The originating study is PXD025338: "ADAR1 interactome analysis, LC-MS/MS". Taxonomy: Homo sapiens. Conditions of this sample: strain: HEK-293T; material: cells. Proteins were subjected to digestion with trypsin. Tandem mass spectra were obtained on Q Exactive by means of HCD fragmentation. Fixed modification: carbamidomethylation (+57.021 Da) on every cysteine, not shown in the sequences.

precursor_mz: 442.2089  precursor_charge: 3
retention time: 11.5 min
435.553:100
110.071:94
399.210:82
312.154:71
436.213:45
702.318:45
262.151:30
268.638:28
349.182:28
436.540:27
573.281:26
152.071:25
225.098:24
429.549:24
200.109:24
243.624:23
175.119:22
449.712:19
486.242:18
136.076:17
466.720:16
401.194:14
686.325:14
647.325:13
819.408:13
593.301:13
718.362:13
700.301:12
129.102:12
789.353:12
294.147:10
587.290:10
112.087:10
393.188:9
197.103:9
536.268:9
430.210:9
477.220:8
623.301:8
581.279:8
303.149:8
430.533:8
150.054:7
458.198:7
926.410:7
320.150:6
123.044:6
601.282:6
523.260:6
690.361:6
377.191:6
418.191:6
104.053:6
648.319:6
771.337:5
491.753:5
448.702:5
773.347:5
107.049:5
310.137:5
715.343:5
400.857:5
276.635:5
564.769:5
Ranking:
#1 YGRP(ox)PDSHHSR (25%)
#2 YGRPP(ox)DSHHSR (5%)
These differ only in where the modification sits.
Annotation for the leading candidate: 110.07 = H immonium; 399.21 = y3; 312.15 = y5(2+); 702.32 = b6; 262.15 = y2; 268.64 = y4(2+); 225.10 = int SH; 200.11 = y3(2+); 175.12 = y1; 136.08 = Y immonium; 789.35 = b7; 294.15 = b5(2+); 587.29 = b5; 112.09 = R-NH3 immonium; 197.10 = int SH-CO; 536.27 = y4; 623.30 = y5; 581.28 = y10(2+); 303.15 = y5-H2O(2+); 926.41 = b8; 377.19 = b3; 418.19 = y7(2+); 771.34 = b7-H2O